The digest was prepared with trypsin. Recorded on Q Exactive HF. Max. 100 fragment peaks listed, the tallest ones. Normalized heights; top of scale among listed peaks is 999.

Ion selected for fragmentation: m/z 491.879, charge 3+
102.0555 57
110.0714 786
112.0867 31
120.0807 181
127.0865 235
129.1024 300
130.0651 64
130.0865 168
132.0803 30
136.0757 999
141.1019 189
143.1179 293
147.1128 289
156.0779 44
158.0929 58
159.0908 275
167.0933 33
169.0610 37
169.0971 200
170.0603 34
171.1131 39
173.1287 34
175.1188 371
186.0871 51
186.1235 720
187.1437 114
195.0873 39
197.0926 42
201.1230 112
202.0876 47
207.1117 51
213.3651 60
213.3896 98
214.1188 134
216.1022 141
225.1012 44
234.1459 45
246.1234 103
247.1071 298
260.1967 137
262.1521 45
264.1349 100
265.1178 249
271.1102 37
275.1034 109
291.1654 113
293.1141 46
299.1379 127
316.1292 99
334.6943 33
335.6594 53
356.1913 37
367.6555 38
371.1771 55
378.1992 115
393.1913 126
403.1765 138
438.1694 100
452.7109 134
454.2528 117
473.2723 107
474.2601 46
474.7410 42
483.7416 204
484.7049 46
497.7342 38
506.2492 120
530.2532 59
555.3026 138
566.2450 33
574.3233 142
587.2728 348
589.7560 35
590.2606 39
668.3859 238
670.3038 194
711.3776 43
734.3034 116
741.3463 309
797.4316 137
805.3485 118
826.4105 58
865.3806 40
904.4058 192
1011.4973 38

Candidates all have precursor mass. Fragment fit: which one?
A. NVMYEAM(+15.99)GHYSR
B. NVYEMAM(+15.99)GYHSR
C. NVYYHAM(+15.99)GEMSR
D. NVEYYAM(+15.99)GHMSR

It's D: NVEYYAM(+15.99)GHMSR. Count of matched b and y ions: 3 for A, 4 for B, 4 for C and 12 for D.

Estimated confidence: 99%
Matched peaks: 102.0555: imm. E, 110.0714: imm. H, 112.0867: imm. R-NH3, 136.0757: imm. Y, 158.0929: y1-NH3, 175.1188: y1, 186.1235: a2, 197.0926: b2-NH3, 214.1188: b2, 262.1521: y2, 335.6594: y6-CH4SO 2+, 367.6555: y6 2+, 371.1771: y7-CH4SO 2+, 393.1913: y3, 403.1765: y7 2+, 452.7109: y8-CH4SO 2+, 484.7049: y8 2+, 530.2532: y4, 566.2450: y9 2+, 587.2728: y5, 734.3034: y6, 741.3463: y7-CH4SO, 805.3485: y7, 904.4058: y8-CH4SO
Probable second peptide in the scan: WELTHAAR, 2+, precursor 492.26. Ions: 316.1292: b2, 454.2528: y4, 555.3026: y5, 668.3859: y6, 797.4316: y7